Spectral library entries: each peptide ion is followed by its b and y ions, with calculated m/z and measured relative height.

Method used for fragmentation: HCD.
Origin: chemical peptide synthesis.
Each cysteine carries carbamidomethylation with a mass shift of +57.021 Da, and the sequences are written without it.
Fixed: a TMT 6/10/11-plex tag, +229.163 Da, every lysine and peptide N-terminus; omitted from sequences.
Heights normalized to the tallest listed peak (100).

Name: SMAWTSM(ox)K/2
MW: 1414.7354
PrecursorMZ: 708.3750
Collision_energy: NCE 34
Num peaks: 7
317.202 60 b1
376.276 40 y1
448.243 80 b2
519.280 100 b3
705.359 60 b4
711.391 20 y4
806.407 20 b5

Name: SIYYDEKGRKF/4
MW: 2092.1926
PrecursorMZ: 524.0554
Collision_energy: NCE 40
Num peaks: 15
166.086 24 y1
317.202 20 b1
365.246 26 y5³⁺
408.261 100 y6³⁺
430.286 44 b2
500.957 7 y8³⁺
523.344 17 y2
555.312 9 y9³⁺
593.006 8 y10³⁺
593.350 43 b3
669.401 11 y7²⁺
707.885 20 b8²⁺
756.413 9 b4
832.464 13 y9²⁺
871.440 38 b5

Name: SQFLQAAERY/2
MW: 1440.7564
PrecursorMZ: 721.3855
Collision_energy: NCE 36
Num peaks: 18
182.081 6 y1
317.202 37 b1
338.182 34 y2
445.261 42 b2
467.225 5 y3
538.262 9 y4
592.329 100 b3
609.299 19 y5
630.849 33 b9²⁺
705.413 81 b4
737.358 23 y6
833.472 89 b5
850.442 26 y7
904.509 50 b6
975.546 38 b7
997.510 33 y8
1104.589 33 b8
1125.569 31 y9